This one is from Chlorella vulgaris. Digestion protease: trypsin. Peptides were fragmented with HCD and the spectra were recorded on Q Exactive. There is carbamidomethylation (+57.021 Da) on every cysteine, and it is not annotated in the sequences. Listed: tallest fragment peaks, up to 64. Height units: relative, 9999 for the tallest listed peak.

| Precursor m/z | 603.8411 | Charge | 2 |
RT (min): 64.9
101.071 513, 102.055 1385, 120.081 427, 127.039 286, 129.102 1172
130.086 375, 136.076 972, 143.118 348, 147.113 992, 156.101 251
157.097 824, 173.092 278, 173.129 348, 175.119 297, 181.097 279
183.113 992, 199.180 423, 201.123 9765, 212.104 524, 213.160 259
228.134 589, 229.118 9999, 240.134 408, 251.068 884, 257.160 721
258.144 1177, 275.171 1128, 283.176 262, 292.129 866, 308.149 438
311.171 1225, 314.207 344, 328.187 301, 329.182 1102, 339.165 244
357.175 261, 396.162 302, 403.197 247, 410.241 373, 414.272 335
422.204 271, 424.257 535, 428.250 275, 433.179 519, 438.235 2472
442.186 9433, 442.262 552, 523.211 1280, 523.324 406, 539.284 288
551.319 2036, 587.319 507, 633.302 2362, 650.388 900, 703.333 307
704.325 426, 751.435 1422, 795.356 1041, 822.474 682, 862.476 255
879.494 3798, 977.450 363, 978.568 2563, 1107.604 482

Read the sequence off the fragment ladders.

The uncharged mass of the precursor at m/z 603.8411 (2+) is 1205.668 Da.

Start at 19.018 (water plus a proton) and follow the y series from the C-terminus:
y1 147.113: +128.095 = K
y2 275.171: +128.058 = Q
y3 438.235: +163.064 = Y
y4 551.319: +113.084 = L/I
y5 650.388: +99.069 = V
y6 751.435: +101.047 = T
y7 822.474: +71.039 = A
y8 879.494: +57.020 = G
y9 978.568: +99.074 = V
y10 1107.604: +129.036 = E
From the last y ion to the whole peptide (MH+): 99.07 = V

b series, read from the N-terminus, starting from a proton (1.007):
b2 229.118: +228.111 = tentatively D + L/I, or E + V, or M + P, order unknown
b3 328.187: +99.069 = V

Matched peptide: VEVGATVLYQK. Calculated mass: 1205.666 Da. The mass differences alone cannot distinguish L from I.

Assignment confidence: high
Fragment ions: {"y(1)": 147.113, "y(2)": 275.171, "y(3)": 438.235, "y(4)": 551.319, "y(5)": 650.388, "y(6)": 751.435, "y(7)": 822.474, "y(8)": 879.494, "y(9)": 978.568, "y(10)": 1107.604, "b(2)": 229.118, "b(3)": 328.187, "y(1)-H2O": 129.102, "y(1)-NH3": 130.086, "y(2)-H2O": 257.160, "y(2)-NH3": 258.144, "b(6)-H2O": 539.284, "a(2)": 201.123, "int. VG": 157.097, "int. AT": 173.092, "int. VL": 213.160, "int. VGA": 228.134, "int. YQ": 292.129, "int. TVL": 314.207, "int. VGAT": 329.182, "int. EVGA": 357.175, "immonium Q": 101.071, "immonium E": 102.055, "immonium Y": 136.076}